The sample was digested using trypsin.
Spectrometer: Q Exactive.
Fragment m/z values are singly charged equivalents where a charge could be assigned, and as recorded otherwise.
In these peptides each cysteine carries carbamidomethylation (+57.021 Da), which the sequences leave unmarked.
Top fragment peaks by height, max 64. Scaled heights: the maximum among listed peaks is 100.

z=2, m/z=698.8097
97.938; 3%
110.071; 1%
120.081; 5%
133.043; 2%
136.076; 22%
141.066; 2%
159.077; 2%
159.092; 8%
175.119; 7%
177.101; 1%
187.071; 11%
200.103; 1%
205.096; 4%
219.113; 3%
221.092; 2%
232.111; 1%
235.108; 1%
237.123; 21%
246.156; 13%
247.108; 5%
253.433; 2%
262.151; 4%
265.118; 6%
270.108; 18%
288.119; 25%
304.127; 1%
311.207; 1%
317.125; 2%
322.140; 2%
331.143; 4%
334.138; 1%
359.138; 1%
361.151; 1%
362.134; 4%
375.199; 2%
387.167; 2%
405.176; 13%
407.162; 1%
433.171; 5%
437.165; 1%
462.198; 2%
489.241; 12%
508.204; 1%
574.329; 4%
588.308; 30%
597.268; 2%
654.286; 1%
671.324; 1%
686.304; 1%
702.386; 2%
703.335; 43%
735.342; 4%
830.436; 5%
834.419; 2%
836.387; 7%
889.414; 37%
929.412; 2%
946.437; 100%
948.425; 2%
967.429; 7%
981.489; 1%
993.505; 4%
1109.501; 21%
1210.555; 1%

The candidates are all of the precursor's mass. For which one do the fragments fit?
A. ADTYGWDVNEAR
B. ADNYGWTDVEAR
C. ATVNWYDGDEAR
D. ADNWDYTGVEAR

The answer is A, ADTYGWDVNEAR.

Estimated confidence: very high, 99%
Annotation: immonium Y 136.076, a2+ 159.077, immonium W 159.092, y1+ 175.119, b2+ 187.071, int YG 221.092, int TY-CO 237.123, y2+ 246.156, int TY-H2O 247.108, int TY 265.118, b3-H2O+ 270.108, b3+ 288.119, int TYG-H2O 304.127, int TYG 322.140, y3+ 375.199, b4-H2O+ 433.171, int DTYG 437.165, y4+ 489.241, b5+ 508.204, y5+ 588.308, y10-NH3++ 597.268, y11-H2O++ 654.286, y6-NH3+ 686.304, y6+ 703.335, y7+ 889.414, y8-NH3+ 929.412, y8+ 946.437, y9+ 1109.501, y10+ 1210.555